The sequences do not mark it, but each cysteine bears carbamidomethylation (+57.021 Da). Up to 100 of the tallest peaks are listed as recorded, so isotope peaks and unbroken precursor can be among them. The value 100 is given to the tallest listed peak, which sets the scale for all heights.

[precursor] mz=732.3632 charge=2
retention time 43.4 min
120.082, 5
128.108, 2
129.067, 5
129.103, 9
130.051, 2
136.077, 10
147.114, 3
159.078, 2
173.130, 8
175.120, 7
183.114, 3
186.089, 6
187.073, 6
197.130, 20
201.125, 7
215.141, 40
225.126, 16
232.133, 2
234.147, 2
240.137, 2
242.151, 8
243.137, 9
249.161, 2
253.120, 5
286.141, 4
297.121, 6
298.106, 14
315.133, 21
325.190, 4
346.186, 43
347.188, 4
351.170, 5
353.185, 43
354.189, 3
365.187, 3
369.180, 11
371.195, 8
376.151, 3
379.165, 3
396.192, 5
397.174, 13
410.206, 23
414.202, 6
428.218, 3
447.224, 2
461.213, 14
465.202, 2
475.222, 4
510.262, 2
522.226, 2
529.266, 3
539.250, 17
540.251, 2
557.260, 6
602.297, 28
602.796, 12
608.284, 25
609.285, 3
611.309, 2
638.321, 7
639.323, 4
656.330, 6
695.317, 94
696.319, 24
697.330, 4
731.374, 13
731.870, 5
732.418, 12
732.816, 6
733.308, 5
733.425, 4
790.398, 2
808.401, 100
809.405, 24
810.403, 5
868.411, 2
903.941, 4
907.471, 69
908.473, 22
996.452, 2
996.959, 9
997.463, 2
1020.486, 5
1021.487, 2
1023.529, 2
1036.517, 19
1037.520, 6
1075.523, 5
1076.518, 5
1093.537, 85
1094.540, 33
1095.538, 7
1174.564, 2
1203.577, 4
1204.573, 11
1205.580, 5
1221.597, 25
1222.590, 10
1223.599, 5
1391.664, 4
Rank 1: EIQGEVLSFDGNR
Assignment confidence: very high, 99%
Formula: C62H98N18O23
Calculated monoisotopic mass: 1462.7052 Da
Precursor mass error: +4.5 ppm
Matched intensity: 82%
Bond coverage: 10 of 12
Taxon: Homo sapiens
Observed mass: 1462.712 Da
Order not shown by the fragments: E1-I2, G11-N12
Peak annotations:
imm(F): 120.082
internal-GE-CO: 159.078
internal-LS-CO: 173.130
y1: 175.120
internal-LS-H2O: 183.114
internal-QG: 186.089
internal-GE: 187.073
internal-LS: 201.125
a2: 215.141
b2-H2O: 225.126
internal-IQ: 242.151
b2: 243.137
internal-GEV: 286.141
internal-QGE-H2O: 297.121
internal-QGE: 315.133
y3: 346.186
y3 13C: 347.188
b3-H2O: 353.185
b3-H2O 13C: 354.189
b3: 371.195
y7-NH3^2: 396.192
b4-H2O: 410.206
internal-QGEV: 414.202
b4: 428.218
y4: 461.213
a5: 529.266
b5-H2O: 539.250
b5-H2O 13C: 540.251
b5: 557.260
y11-H2O^2: 602.297
y11-H2O^2 13C: 602.796
y5: 608.284
y5 13C: 609.285
b6-H2O: 638.321
b6-H2O 13C: 639.323
b6: 656.330
y6: 695.317
y6 13C: 696.319
y7-H2O: 790.398
y7: 808.401
y7 13C: 809.405
y7 13C2: 810.403
y8: 907.471
y8 13C: 908.473
y9: 1036.517
y9 13C: 1037.520
y10-H2O: 1075.523
y10-NH3: 1076.518
y10: 1093.537
y10 13C: 1094.540
y10 13C2: 1095.538
y11-H2O: 1203.577
y11-NH3: 1204.573
y11-NH3 13C: 1205.580
y11: 1221.597
y11 13C: 1222.590
y11 13C2: 1223.599

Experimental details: In terms of species, the sample is from Homo sapiens. Fragmentation was carried out by HCD.